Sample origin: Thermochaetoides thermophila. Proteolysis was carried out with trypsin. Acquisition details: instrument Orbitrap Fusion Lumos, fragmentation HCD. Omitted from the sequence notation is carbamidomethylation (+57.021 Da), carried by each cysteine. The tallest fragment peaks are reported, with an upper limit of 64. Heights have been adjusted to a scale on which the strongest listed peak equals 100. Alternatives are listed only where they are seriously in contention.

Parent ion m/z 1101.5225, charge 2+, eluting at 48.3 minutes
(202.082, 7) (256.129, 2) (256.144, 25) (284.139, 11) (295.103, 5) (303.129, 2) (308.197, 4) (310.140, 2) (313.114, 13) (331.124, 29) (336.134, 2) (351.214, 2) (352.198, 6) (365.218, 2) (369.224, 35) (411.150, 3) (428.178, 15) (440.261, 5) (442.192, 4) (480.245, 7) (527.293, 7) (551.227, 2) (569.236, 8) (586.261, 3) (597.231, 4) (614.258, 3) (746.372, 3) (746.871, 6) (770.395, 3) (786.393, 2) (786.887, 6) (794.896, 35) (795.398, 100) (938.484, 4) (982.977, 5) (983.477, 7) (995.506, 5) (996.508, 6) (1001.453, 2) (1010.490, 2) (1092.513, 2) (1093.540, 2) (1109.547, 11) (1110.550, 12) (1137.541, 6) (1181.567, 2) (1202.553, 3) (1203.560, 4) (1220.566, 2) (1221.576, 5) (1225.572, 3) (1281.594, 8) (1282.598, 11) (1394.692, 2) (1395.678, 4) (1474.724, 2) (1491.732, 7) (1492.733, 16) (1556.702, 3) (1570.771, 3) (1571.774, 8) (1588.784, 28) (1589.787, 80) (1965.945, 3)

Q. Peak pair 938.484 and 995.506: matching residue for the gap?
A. That is a gap of 57.022, so it matches glycine (G) (residue mass 57.021).

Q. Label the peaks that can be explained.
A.
369.224: y3
440.261: y4
527.293: y5
770.395: y7
938.484: y9
995.506: y10
1109.547: y11
1281.594: y13
1394.692: y14
1491.732: y15
746.372: y15^2
1588.784: y16
794.896: y16^2
331.124: b3
428.178: b4
614.258: b5
351.214: y3-18
352.198: y3-17
1570.771: y16-18
313.114: b3-18
411.150: b4-17
597.231: b5-17
303.129: a3
586.261: a5
1092.513: parent-18^2
256.129: internal SAP
308.197: internal PPL
365.218: internal PPLG
480.245: internal PPLGD
1110.550: y11 M+1
1282.598: y13 M+1

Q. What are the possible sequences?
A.
1. (+42.01)-SSNPWPPLGDNGPAGWSAPPR (99%)

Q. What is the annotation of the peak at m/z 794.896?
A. m/z 794.896 is due to y16^2, that is, the last 16 residues (PPLGDNGPAGWSAPPR), charge 2+.

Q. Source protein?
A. Uncharacterized protein (CTHT_0040850, G0SA34, Chaetomium thermophilum), residues 2 to 22.

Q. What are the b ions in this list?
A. b3, b4 and b5.

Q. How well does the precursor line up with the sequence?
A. Error +0.6 ppm vs. calculated m/z 1101.5218.